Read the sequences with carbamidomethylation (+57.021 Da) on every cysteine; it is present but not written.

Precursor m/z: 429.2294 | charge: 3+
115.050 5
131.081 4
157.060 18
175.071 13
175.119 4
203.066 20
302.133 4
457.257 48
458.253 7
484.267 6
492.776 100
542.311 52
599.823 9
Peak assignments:
* 175.119 = y1 +R
* 458.253 = y3 +PW
* 457.257 = y8²⁺
* 492.776 = y9²⁺ +A
* 542.311 = y10²⁺ +V
* 599.823 = y11²⁺ +D
* 203.066 = b2 +SD
* 302.133 = b3 +V
* 484.267 = y9-NH3²⁺
* 175.071 = a2
* 115.050 = GG internal
Shortlist:
1. SDVAGGGKRPWR (almost certain)
Modifications: none; Molecular formula: C55H88N20O16; Calculated monoisotopic mass: 1284.6687 Da; Precursor mass error: -1.8 ppm; Matched intensity: 93%; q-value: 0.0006; Taxon: Pseudomonas putida

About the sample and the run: The sample was prepared from Pseudomonas putida KT2440. Sample details: strain: PaW85 (KT2440 isogenic); material: whole cells; genotype: wild type; medium: M9 glucose + casamino acids; time: mid-log phase. Peptides were produced with trypsin as the protease. The instrument was LTQ Orbitrap XL.